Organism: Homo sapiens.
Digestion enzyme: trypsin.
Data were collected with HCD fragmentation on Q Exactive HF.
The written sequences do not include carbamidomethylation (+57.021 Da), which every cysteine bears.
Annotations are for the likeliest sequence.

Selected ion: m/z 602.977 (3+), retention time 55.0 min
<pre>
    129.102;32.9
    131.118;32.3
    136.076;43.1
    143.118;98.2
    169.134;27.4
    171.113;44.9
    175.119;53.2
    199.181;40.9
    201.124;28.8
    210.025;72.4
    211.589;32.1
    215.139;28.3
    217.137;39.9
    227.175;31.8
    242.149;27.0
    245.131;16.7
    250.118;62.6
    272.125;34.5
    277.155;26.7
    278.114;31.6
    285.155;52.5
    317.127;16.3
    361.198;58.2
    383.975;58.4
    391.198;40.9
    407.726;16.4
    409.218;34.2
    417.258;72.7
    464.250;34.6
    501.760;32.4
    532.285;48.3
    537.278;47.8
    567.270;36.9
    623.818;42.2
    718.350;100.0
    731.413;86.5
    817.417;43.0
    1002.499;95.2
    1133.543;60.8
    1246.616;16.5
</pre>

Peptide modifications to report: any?
No, none to report.

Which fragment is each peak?
417.26 = y4 | 532.29 = y5 | 718.35 = y7 | 817.42 = y8 | 409.22 = y8^2+ | 1002.50 = y10 | 501.76 = y10^2+ | 1133.54 = y11 | 567.27 = y11^2+ | 1246.62 = y12 | 623.82 = y12^2+ | 171.11 = b2 | 285.16 = b3 | 129.10 = y1-H2O | 143.12 = a2 | 199.18 = int II-CO | 217.14 = int IM-CO | 227.18 = int II | 245.13 = int IM | 250.12 = int NY-CO | 277.16 = int YI | 278.11 = int NY | 317.13 = int MGQ | 391.20 = int LNY | 136.08 = Y immonium

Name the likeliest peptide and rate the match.
  GLNYIIMGQVGEDGRGK: 99%

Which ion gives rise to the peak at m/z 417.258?
For m/z 417.258, the assignment is y4: the last 4 residues (GRGK), charge 1+.

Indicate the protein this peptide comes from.
Procollagen C-endopeptidase enhancer 2 (PCOLCE2, Q9UKZ9), residues 373 to 389.